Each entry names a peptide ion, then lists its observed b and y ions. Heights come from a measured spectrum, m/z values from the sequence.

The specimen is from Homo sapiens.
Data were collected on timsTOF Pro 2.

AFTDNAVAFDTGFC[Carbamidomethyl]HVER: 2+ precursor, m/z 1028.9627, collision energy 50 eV
304.162=62 (y2)
549.230=88 (b5)
620.267=100 (b6)
700.320=93 (y5)
719.336=63 (b7)
790.373=50 (b8)
847.388=29 (y6)
904.409=40 (y7)
937.441=96 (b9)
1005.457=46 (y8)
1120.484=57 (y9)
1267.552=71 (y10)
1338.590=42 (y11)

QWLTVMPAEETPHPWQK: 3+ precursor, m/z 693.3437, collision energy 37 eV
275.171=50 (y2)
558.303=100 (y4)
660.323=45 (y11^2)
725.843=44 (y12^2)
792.415=42 (y6)
882.443=45 (y15^2)
893.463=40 (y7)
1022.505=50 (y8)
1151.548=54 (y9)
1222.585=19 (y10)
1319.638=71 (y11)

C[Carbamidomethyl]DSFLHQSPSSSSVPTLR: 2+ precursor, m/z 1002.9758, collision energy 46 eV
363.097=80 (b3)
486.303=100 (y4)
585.372=60 (y5)
623.249=85 (b5)
760.308=82 (b6)
846.468=10 (y8)
888.367=52 (b7)
975.399=55 (b8)
1030.553=89 (y10)
1117.585=59 (y11)
1519.648=9 (b14)

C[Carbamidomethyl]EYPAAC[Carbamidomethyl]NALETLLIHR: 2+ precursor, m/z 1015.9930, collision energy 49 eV
290.081=63 (b2)
425.262=87 (y3)
453.144=36 (b3)
538.346=100 (y4)
550.197=71 (b4)
651.430=25 (y5)
692.271=57 (b6)
752.478=42 (y6)
852.302=71 (b7)
881.520=46 (y7)
994.604=43 (y8)
1037.381=46 (b9)
1065.641=32 (y9)
1179.684=33 (y10)
1339.715=40 (y11)
1410.752=57 (y12)
1481.789=30 (y13)
1578.842=71 (y14)

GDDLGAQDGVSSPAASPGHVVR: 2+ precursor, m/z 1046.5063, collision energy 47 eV
657.284=55 (b7)
664.389=78 (y6)
751.421=100 (y7)
990.548=97 (y10)
1164.612=67 (y12)
1341.592=55 (b15)
1435.729=47 (y15)
1563.787=45 (y16)

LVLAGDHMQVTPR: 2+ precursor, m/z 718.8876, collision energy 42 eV
373.219=64 (y3)
600.346=81 (y5)
731.387=68 (y6)
868.446=54 (y7)
965.487=100 (b9)
983.473=52 (y8)
1040.494=56 (y9)
1064.556=23 (b10)
1111.531=50 (y10)

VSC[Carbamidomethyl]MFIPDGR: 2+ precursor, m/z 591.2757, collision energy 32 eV
347.138=62 (b3)
444.220=40 (y4)
478.179=34 (b4)
557.304=25 (y5)
625.247=32 (b5)
704.373=46 (y6)
835.384=22 (b7)
835.413=100 (y7)
995.444=23 (y8)
1082.476=36 (y9)

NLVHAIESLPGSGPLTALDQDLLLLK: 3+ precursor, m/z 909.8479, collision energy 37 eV
327.203=74 (b3)
373.281=87 (y3)
432.732=100 (b8^2)
535.299=94 (b5)
599.449=43 (y5)
638.338=48 (b13^2)
648.383=42 (b6)
686.865=86 (b14^2)
714.476=49 (y6)
726.937=31 (y13^2)
755.448=40 (y14^2)
864.457=73 (b8)
876.001=69 (y17^2)
957.562=58 (y8)
977.541=34 (b9)
1070.646=50 (y9)
1141.683=34 (y10)
1242.730=65 (y11)
1291.215=57 (b25^2)

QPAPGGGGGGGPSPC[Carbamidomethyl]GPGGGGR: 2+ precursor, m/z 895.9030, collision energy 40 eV
346.183=53 (y4)
500.258=52 (y6)
557.279=37 (y7)
736.337=53 (b10)
814.362=53 (y9)
901.394=52 (y10)
998.447=57 (y11)
1055.469=100 (y12)
1112.490=20 (y13)
1169.512=18 (y14)
1283.555=12 (y16)
1494.650=14 (y19)

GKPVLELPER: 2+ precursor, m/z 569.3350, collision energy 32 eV
382.245=35 (b4)
401.214=23 (y3)
495.329=25 (b5)
514.298=36 (y4)
643.341=46 (y5)
756.425=77 (y6)
855.493=54 (y7)
952.546=100 (y8)

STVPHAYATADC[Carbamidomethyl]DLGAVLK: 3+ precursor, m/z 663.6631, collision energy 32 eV
260.197=89 (y2)
438.236=52 (y8^2)
487.324=13 (y5)
495.750=42 (y9^2)
522.267=16 (b5)
557.762=12 (b11^2)
593.304=35 (b6)
600.408=36 (y6)
637.777=64 (b12^2)
695.291=39 (b13^2)
715.435=71 (y7)
756.367=14 (b7)
780.343=36 (b15^2)
802.891=53 (y15^2)
827.405=20 (b8)
851.417=16 (y16^2)
875.466=100 (y8)
928.452=37 (b9)
990.492=12 (y9)
999.489=25 (b10)
1061.530=33 (y10)
1114.516=20 (b11)
1162.577=31 (y11)

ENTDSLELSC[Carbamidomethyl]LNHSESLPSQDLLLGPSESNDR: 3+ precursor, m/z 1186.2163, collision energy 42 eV
345.140=56 (b3)
620.263=34 (y5)
660.284=55 (b6)
707.295=36 (y6)
804.348=68 (y7)
814.400=74 (y15^2)
861.370=39 (y8)
965.428=56 (b17^2)
974.454=37 (y9)
1013.955=56 (b18^2)
1057.471=94 (b19^2)
1087.538=50 (y10)
1121.500=100 (b20^2)
1149.473=63 (b10)
1235.556=79 (b22^2)
1292.098=42 (b23^2)
1348.640=59 (b24^2)
1530.739=42 (y14)

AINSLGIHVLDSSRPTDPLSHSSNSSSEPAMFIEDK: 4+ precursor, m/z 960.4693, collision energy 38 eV
504.266=52 (y4)
556.309=42 (b6)
771.343=29 (y14^2)
782.375=24 (y6)
888.966=52 (b17^2)
950.465=100 (y8)
1133.631=25 (b11)
1166.540=36 (y10)
1188.537=26 (y22^2)

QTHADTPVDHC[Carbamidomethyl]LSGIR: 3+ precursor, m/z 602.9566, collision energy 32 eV
432.257=35 (y4)
545.341=33 (y5)
577.293=100 (y10^2)
654.284=61 (b6)
685.330=73 (y12^2)
705.371=66 (y6)
789.378=24 (y14^2)
842.430=39 (y7)